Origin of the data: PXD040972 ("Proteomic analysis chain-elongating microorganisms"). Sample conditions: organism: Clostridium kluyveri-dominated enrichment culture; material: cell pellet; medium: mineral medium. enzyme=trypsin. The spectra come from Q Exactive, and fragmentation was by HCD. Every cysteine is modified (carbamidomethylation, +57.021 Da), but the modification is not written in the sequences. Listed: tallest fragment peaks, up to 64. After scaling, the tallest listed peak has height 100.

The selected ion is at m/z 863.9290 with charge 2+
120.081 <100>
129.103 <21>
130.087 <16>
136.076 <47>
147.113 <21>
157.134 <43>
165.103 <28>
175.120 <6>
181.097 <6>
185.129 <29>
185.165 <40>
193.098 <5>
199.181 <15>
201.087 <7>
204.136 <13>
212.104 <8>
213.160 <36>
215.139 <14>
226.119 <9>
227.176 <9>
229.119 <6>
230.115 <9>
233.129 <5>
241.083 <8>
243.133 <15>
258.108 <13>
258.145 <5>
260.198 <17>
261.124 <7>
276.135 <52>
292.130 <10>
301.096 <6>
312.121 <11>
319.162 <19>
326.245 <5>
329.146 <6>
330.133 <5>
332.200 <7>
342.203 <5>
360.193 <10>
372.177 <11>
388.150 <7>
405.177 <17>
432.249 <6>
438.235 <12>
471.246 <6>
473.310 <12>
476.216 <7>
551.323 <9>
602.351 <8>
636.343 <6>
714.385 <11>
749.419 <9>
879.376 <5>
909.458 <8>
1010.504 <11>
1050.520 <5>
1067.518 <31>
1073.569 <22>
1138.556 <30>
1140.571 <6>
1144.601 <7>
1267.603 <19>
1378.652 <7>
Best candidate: AIFQEAGTCFENVIK
Conf.: near certain, 99%
Competing matches: none close
Monoisotopic mass: 1725.8396 Da
Mass error: +2.2 ppm
Bonds covered: 12 of 14
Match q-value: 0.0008
Order not shown by the fragments: A1-I2, N12-V13
Assignments: 147.113 = y1; 260.198 = y2; 473.310 = y4; 602.351 = y5; 749.419 = y6; 909.458 = y7; 1010.504 = y8; 1067.518 = y9; 1138.556 = y10; 1267.603 = y11; 185.129 = b2; 332.200 = b3; 129.103 = y1-H2O; 130.087 = y1-NH3; 1378.652 = y12-NH3; 157.134 = a2; 212.104 = internal-AGT-H2O; 230.115 = internal-AGT; 258.108 = internal-EAG; 329.146 = internal-QEA; 405.177 = internal-FQE; 476.216 = internal-FQEA; 120.081 = Imm-F